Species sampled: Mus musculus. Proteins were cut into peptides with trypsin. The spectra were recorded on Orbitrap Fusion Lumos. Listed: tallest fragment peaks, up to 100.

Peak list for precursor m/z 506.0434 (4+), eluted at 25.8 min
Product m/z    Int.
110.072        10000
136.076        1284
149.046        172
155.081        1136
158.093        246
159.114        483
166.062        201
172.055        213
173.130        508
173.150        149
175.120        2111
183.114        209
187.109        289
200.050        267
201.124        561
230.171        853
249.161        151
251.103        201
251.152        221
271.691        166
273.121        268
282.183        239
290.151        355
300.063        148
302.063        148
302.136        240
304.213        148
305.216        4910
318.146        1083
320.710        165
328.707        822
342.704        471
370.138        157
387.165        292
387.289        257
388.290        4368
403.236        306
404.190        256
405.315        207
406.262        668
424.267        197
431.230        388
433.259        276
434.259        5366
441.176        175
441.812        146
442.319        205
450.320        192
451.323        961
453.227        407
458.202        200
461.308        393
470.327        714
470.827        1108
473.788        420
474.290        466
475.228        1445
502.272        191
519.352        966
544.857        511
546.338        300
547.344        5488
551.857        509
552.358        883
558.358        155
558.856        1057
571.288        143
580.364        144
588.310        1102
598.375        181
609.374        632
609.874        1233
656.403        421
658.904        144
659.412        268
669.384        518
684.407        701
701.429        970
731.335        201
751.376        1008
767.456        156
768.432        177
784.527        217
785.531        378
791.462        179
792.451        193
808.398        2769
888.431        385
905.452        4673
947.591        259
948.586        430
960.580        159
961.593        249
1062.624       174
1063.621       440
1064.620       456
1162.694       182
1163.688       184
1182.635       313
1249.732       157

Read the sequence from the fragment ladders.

Given a precursor m/z of 506.0434 and a charge of 4+, the neutral mass equals 2020.144 Da.

y series, reading in from the C-terminus, initial value water plus a proton (19.018):
y1 175.120: +156.102 = R
y2 290.151: +115.031 = D
y3 404.190: +114.039 = N
y4 475.228: +71.038 = A
y5 588.310: +113.082 = L/I
y6 751.376: +163.066 = Y
y7 808.398: +57.022 = G
y8 905.452: +97.054 = P
What remains between the final y ion and the whole peptide (MH+)? 1115.70 = an open gap

b-ion ladder, read starting at the N-terminus, from a single proton (1.007):
b1 434.259: +433.252 = E with the terminal +304.21
b2 547.344: +113.085 = L/I
b3 684.407: +137.063 = H

Across the two ladders, b 684.407 to the complement of y 905.452: 432.30 = K(+304.21)

The peptide comes out as (+304.21)-EIHK(+304.21)PGYLANDR, calculated mass 2020.135 Da. Caveat: nothing in these steps tells L from I.

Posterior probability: 99%
Ions assigned:
110.072,immonium H
136.076,immonium Y
155.081,int PG
158.093,y1-17
175.120,y1
251.152,int IH
273.121,y2-17
290.151,y2
305.216,cleaved tag
318.146,int PGY
342.704,b3^2
387.165,y3-17
404.190,y3
406.262,a1
424.267,b6^3
431.230,int PGYL
434.259,b1
453.227,y8^2
458.202,y4-17
475.228,y4
502.272,int PGYLA
519.352,a2
547.344,b2
558.856,b4^2
571.288,y5-17
588.310,y5
598.375,b5-18^2
656.403,a3
669.384,y9^2
684.407,b3
751.376,y6
808.398,y7
888.431,y8-17
905.452,y8